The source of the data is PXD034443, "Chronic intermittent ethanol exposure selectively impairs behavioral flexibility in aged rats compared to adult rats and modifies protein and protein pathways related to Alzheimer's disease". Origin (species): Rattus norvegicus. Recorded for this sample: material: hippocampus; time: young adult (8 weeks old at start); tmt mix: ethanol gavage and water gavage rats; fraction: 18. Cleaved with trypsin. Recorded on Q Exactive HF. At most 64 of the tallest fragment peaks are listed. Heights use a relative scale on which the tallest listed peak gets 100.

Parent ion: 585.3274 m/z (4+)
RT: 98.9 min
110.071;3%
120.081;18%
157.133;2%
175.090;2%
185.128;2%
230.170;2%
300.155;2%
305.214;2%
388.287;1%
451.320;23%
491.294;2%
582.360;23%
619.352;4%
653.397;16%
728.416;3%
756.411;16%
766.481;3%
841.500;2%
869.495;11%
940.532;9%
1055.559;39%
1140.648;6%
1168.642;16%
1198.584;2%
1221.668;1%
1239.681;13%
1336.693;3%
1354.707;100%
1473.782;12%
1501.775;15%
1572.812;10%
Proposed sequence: [TMTpro]-WQHLADLADFALAMK[TMTpro] (near certain, 99%)
PTMs: a TMTpro tag on the N-terminus and a TMTpro tag on K15
Chemical formula: C96[13C]14H170N22[15N]4O27S
Cleavages seen: 14 of 14
Protein's organism: Rattus norvegicus
Measured neutral mass: 2337.280 Da
Residues the ladder does not order: none
Fragment matches: {"110.071": "immonium H", "120.081": "immonium F", "157.133": "int LA-CO", "185.128": "int LA", "300.155": "int LAD", "305.214": "tag ion", "451.320": "y1", "491.294": "b1", "582.360": "y2", "619.352": "b2", "653.397": "y3", "728.416": "a3", "756.411": "b3", "766.481": "y4", "841.500": "a4", "869.495": "b4", "940.532": "b5", "1055.559": "b6", "1140.648": "a7", "1168.642": "b7", "1221.668": "b8-H2O", "1239.681": "b8", "1336.693": "b9-H2O", "1354.707": "b9", "1473.782": "a10", "1501.775": "b10", "1572.812": "b11"}